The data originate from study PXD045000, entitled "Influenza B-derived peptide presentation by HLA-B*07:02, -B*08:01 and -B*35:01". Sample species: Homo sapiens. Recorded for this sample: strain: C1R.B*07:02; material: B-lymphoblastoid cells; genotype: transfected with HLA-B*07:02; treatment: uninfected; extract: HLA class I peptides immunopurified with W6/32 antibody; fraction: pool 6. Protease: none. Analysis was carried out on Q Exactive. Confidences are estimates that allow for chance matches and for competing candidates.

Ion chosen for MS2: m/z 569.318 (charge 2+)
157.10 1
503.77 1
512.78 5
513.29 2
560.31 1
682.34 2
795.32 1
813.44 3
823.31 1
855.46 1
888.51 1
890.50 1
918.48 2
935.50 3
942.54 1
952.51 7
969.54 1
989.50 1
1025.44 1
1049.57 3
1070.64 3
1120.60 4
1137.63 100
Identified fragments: 503.77: b9^2+, 560.31: parent-H2O^2+, 682.34: b6, 813.44: y7, 935.50: b8, 952.51: y8-NH3, 969.54: y8, 989.50: b9-NH3, 1049.57: y9-NH3, 1137.63: parent
Putative IDs:
#1 APRWGNPRAL	very strong, 99%
Formula: C51H80N18O12
Calculated monoisotopic mass: 1136.6203 Da
Bond coverage: 5 of 9
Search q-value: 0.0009
Species: Homo sapiens
Measured neutral mass: 1136.621 Da